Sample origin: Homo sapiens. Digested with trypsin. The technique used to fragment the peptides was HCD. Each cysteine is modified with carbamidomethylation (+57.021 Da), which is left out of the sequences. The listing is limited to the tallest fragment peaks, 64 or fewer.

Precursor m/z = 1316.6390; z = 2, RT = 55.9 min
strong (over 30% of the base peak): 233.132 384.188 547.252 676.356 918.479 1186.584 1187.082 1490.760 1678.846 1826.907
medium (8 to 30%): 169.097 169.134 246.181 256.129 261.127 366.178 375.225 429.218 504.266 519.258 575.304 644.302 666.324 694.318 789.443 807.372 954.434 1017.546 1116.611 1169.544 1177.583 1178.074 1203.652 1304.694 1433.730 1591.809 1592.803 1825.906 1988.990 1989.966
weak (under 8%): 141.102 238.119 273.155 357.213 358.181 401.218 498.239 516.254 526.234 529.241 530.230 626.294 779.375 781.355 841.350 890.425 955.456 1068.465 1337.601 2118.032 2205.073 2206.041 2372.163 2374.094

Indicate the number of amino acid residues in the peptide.
It has 24 residues.

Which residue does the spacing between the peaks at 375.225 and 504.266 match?
The separation is 129.041, consistent with glutamate (E) at residue mass 129.043.

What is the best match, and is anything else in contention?
  M(+15.99)IPASQYFSTGETSVVELTAEEVK	99%

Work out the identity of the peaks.
141.102 is PA-CO internal; 169.097 is PA internal; 233.132 is a2; 238.119 is PAS-H2O internal; 246.181 is y2; 256.129 is PAS internal; 261.127 is b2; 357.213 is y3-H2O; 358.181 is b3; 375.225 is y3; 384.188 is PASQ internal; 429.218 is b4; 498.239 is b5-H2O; 504.266 is y4; 516.254 is b5; 526.234 is SQYF internal; 547.252 is PASQY internal; 575.304 is y5; 626.294 is b6-H2O; 644.302 is b6; 676.356 is y6; 694.318 is PASQYF internal; 779.375 is a7; 789.443 is y7; 807.372 is b7; 918.479 is y8; 954.434 is b8; 1017.546 is y9; 1116.611 is y10; 1177.583 is y22-H2O²⁺; 1178.074 is y22-NH3²⁺; 1186.584 is y22²⁺; 1187.082 is y22²⁺ isotope; 1203.652 is y11; 1304.694 is y12; 1433.730 is y13; 1490.760 is y14; 1591.809 is y15; 1592.803 is y15 isotope; 1678.846 is y16; 1825.906 is y17; 1826.907 is y17 isotope; 1988.990 is y18; 2372.163 is y22

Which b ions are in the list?
b2, b3, b4, b5, b6, b7 and b8.

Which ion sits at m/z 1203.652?
The peak at m/z 1203.652 belongs to y11, i.e. the last 11 residues (SVVELTAEEVK), charge 1+.

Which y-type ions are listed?
y2, y3, y4, y5, y6, y7, y8, y9, y10, y11, y12, y13, y14, y15, y16, y17, y18 and y22.

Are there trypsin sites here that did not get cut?
Zero.